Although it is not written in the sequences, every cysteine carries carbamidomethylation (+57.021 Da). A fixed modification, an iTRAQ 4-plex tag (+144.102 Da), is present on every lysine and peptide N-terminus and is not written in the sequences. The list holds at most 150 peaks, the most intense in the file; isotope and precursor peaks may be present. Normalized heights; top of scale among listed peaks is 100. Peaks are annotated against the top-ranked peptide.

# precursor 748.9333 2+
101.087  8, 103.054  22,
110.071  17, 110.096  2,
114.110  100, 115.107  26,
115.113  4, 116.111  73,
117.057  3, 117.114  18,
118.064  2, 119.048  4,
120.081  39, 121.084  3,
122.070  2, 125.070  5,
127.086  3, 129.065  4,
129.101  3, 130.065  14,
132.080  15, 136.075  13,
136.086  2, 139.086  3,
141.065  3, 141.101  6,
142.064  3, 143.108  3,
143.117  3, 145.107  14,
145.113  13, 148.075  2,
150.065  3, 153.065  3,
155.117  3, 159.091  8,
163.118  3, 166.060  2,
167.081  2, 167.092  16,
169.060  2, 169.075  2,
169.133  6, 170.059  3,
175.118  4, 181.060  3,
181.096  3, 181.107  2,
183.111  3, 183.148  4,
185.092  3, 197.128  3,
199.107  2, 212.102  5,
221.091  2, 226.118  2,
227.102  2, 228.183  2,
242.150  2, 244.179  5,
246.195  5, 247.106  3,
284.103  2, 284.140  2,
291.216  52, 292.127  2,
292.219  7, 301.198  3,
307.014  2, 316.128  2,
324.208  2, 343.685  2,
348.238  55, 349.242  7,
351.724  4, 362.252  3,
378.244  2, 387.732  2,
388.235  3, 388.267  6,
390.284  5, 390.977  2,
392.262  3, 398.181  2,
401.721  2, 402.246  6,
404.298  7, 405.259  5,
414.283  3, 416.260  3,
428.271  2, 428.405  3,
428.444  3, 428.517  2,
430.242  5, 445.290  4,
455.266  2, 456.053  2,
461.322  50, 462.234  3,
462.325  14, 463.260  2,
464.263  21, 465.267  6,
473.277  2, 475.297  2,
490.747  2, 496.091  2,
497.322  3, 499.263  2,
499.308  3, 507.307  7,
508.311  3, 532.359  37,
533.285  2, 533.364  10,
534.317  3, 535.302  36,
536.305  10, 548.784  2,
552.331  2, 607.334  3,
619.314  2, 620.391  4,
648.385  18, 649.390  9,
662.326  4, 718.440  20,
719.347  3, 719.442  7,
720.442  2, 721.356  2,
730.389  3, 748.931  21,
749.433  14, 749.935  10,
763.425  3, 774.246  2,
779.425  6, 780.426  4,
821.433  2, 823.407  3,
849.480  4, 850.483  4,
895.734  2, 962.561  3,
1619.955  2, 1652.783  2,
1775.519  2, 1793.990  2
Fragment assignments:
291.22,y1 +K
348.24,y2 +G
461.32,y3 +L
532.36,y4 +A
718.44,y5 +W
849.48,y6 +M
962.56,y7 +L
244.18,b1 +V
464.26,b3 +YG
535.30,b4 +A
648.39,b5 +L
779.43,b6 +M
473.28,y7-NH3(2+)
507.31,a4
620.39,a5
748.93,precursor(2+)
129.07,int(GA)
221.09,int(YG)
242.15,int(GAL)
292.13,int(YGA)
136.08,imm(Y)
159.09,imm(W)
114.11,reporter ion
115.11,reporter ion
115.11,reporter ion
116.11,reporter ion
117.11,reporter ion
292.22,y1+i
349.24,y2+i
462.33,y3+i
465.27,b3+i
508.31,a4+i
533.36,y4+i
536.31,b4+i
649.39,b5+i
719.44,y5+i
720.44,y5+2i
749.43,precursor(2+)+i
749.94,precursor(2+)+2i
780.43,b6+i
850.48,y6+i
Likeliest peptide: VYGALMWALGK
Match confidence: secure
Other possibilities: -
Modified residues: only the fixed ones
Theoretical neutral mass: 1495.8465 Da
Bonds covered: 9 of 10
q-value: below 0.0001
Species: Homo sapiens

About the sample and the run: The sample was obtained from Homo sapiens. Sample details: material: brain vessel tissue; groups in itraq mix: control and three intracranial aneurysm subgroups (pooled). Digestion was done with trypsin. The instrument in this experiment was LTQ Orbitrap; ions were fragmented by HCD.